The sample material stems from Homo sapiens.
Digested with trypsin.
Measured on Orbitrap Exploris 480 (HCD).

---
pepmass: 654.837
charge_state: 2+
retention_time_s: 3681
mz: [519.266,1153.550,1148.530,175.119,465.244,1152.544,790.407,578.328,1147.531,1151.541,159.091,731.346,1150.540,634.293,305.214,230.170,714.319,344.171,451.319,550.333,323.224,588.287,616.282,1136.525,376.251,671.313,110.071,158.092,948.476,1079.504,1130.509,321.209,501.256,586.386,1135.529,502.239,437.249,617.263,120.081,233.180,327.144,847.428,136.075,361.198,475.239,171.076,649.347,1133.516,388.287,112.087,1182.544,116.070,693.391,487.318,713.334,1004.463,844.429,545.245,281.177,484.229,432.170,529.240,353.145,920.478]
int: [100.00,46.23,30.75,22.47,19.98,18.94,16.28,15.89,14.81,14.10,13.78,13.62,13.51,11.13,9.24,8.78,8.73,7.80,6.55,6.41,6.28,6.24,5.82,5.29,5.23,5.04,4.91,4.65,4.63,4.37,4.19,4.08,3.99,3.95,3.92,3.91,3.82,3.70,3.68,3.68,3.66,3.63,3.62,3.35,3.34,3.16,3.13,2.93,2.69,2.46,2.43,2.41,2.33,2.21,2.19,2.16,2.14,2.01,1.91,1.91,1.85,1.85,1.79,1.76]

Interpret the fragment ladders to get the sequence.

The 2+ precursor at m/z 654.837 corresponds to a neutral mass of 1307.659 Da.

The y series is read from the C-terminus and starts from water plus a proton (19.018):
y1 175.119: +156.101 = R
y2 361.198: +186.079 = W
y4 519.266: +158.068 = possibly A + S, or G + T (order not shown)
y5 634.293: +115.027 = D
y6 731.346: +97.053 = P
y7 844.429: +113.083 = L/I
The gap from the last y ion to the whole peptide (MH+) is 464.24, which corresponds to C(+57.02) with the terminal +304.21

With a proton (1.007) as the starting point, the b ladder from the N-terminus reads:
b1 465.244: +464.237 = C(+57.02) with the terminal +304.21
b2 578.328: +113.084 = L/I
b4 790.407: +212.079 = possibly D + P (order not shown)
b5 847.428: +57.021 = G
b6 948.476: +101.048 = T
MH+ less water exceeds the last b ion by 342.18, corresponding to possibly R + W (order not shown)

The match is the peptide [TMTpro]-C[Carbamidomethyl]LPDGTWR. Its calculated mass is 1307.662 Da. The ladders do not distinguish L from I.

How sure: 0.99
Annotated peaks: 175.119 -> y1 +R, 361.198 -> y2 +W, 519.266 -> y4 +GT, 634.293 -> y5 +D, 731.346 -> y6 +P, 844.429 -> y7 +L, 465.244 -> b1 +[TMTpro]-C[Carbamidomethyl], 578.328 -> b2 +L, 790.407 -> b4 +PD, 847.428 -> b5 +G, 948.476 -> b6 +T, 158.092 -> y1-NH3, 344.171 -> y2-NH3, 501.256 -> y4-H2O, 502.239 -> y4-NH3, 616.282 -> y5-H2O, 617.263 -> y5-NH3, 713.334 -> y6-H2O, 714.319 -> y6-NH3, 437.249 -> a1, 550.333 -> a2, 920.478 -> a6, 112.087 -> immonium R-NH3, 159.091 -> immonium W, 305.214 -> tag ion